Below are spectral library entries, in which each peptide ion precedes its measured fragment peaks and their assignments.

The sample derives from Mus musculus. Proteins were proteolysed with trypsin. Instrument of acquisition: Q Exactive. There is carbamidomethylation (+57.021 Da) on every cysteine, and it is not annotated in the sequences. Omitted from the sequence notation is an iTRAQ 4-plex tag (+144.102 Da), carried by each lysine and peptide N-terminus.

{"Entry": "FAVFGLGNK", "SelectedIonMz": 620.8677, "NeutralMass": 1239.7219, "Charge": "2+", "mass": [110.071, 120.081, 136.076, 145.108, 159.092, 175.119, 228.182, 264.183, 291.215, 292.178, 301.199, 318.180, 335.220, 363.215, 375.203, 388.232, 404.299, 405.258, 434.289, 445.253, 461.277, 462.281, 521.291, 575.364, 581.358, 597.348, 609.353, 615.359, 632.385, 659.367, 666.374, 730.406, 761.444, 762.429, 779.454, 878.523, 932.536, 949.560, 1079.606, 1096.629], "rel": [5.6, 4.7, 4.0, 37.2, 3.1, 4.0, 10.6, 8.4, 40.6, 25.3, 2.7, 3.3, 5.5, 46.7, 2.9, 5.2, 5.8, 19.2, 26.1, 3.1, 2.9, 100.0, 2.7, 18.3, 4.1, 3.8, 7.6, 5.1, 48.6, 3.0, 12.4, 3.2, 4.3, 7.0, 61.7, 16.5, 3.2, 19.5, 3.4, 25.3], "annotation": ["", "immonium F", "", "intact tag", "", "", "", "a1", "y1", "b1", "", "int. AVF", "a2", "b2", "int. AVFG", "y2-NH3", "", "y2", "a3", "y3-NH3", "", "b3", "", "y4", "a4", "", "b4", "y5-NH3", "y5", "", "b5", "", "b6-H2O", "y6-NH3", "b6", "y7", "y8-NH3", "y8", "", ""]}
Probability: 0.99

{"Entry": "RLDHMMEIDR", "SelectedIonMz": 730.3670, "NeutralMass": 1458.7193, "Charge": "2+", "mass": [110.071, 145.108, 158.092, 175.119, 198.107, 200.111, 269.107, 273.119, 284.184, 290.146, 291.215, 333.694, 360.200, 399.213, 403.229, 445.289, 457.337, 464.734, 473.284, 506.234, 512.296, 529.255, 529.322, 544.358, 572.353, 641.375, 649.355, 659.386, 666.381, 712.413, 721.360, 721.853, 757.300, 794.354, 931.412, 1029.513, 1046.440, 1057.508, 1159.525, 1285.614], "rel": [9.3, 13.0, 12.5, 100.0, 22.2, 8.6, 7.9, 10.6, 8.4, 8.1, 13.8, 12.7, 67.2, 17.2, 13.1, 66.3, 9.6, 10.8, 95.2, 10.4, 25.7, 16.0, 60.2, 8.2, 43.0, 78.2, 12.0, 23.2, 15.9, 14.5, 9.3, 20.3, 7.6, 11.0, 60.8, 9.3, 9.8, 15.7, 14.7, 14.3], "annotation": ["immonium H", "intact tag", "y1-NH3", "y1", "", "", "int. HM", "y2-NH3", "", "y2", "", "", "", "b5^2+", "y3", "", "", "b6^2+", "", "", "b3-NH3", "b7^2+", "b3", "", "", "", "b4-NH3", "", "b4", "", "precursor-H2O^2+", "precursor-NH3^2+", "", "y6", "y7", "a7", "y8", "b7", "y9", "b9"]}
Probability: 0.99

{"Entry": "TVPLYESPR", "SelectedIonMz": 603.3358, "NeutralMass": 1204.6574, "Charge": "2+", "mass": [110.071, 145.108, 158.092, 175.119, 197.128, 218.161, 230.198, 245.076, 246.157, 255.145, 258.193, 272.171, 274.152, 291.214, 340.150, 345.225, 359.204, 372.280, 387.234, 434.218, 471.348, 488.339, 500.257, 518.275, 542.343, 565.258, 566.253, 586.376, 599.326, 600.329, 620.314, 651.310, 764.397, 776.372, 846.434, 861.446, 960.515, 963.492, 1060.572, 1061.565], "rel": [10.3, 36.6, 9.9, 33.8, 11.1, 20.2, 7.8, 24.1, 48.4, 15.0, 12.8, 9.5, 9.6, 19.3, 9.8, 13.5, 14.7, 10.1, 8.0, 13.5, 12.4, 14.3, 24.5, 9.4, 15.8, 8.5, 9.8, 9.1, 10.4, 12.4, 27.7, 11.6, 9.1, 10.3, 9.9, 100.0, 21.4, 8.7, 10.2, 47.2], "annotation": ["", "intact tag", "y1-NH3", "y1", "int. VP", "a1", "", "", "b1", "y2-NH3", "", "y2", "", "", "", "b2", "y3", "", "", "", "", "", "", "", "", "", "", "", "", "", "", "y5", "y6", "", "", "y7", "y8", "", "", ""]}
Probability: 0.99

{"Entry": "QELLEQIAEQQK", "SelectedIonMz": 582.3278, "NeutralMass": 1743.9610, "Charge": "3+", "mass": [101.071, 102.055, 110.071, 120.081, 129.066, 136.076, 145.108, 159.092, 175.119, 201.087, 240.098, 258.108, 258.193, 273.168, 291.215, 401.263, 402.211, 402.247, 419.273, 464.231, 487.300, 515.295, 529.321, 530.305, 547.334, 556.285, 628.379, 640.307, 658.367, 676.375, 706.355, 730.383, 747.414, 757.422, 774.451, 793.389, 860.499, 885.481, 906.472, 1019.557], "rel": [16.8, 13.7, 10.0, 26.1, 15.1, 18.3, 34.6, 8.7, 26.2, 9.6, 23.0, 12.0, 12.2, 12.5, 100.0, 12.1, 38.5, 35.2, 25.5, 10.0, 10.3, 93.6, 11.1, 36.7, 16.1, 10.5, 81.2, 8.7, 15.1, 22.9, 9.8, 8.7, 54.7, 61.6, 15.6, 24.9, 10.6, 70.1, 52.5, 48.9], "annotation": ["immonium Q", "immonium E", "", "", "", "", "intact tag", "", "", "int. AE", "int. EQ-H2O", "int. EQ", "", "b1", "y1", "y2-H2O", "b2", "y2-NH3", "y2", "", "a3", "b3", "y3-H2O", "y3-NH3", "y3", "", "b4", "", "y4-H2O", "y4", "", "y5-NH3", "y5", "b5", "", "", "y6", "b6", "", ""]}
Probability: 0.99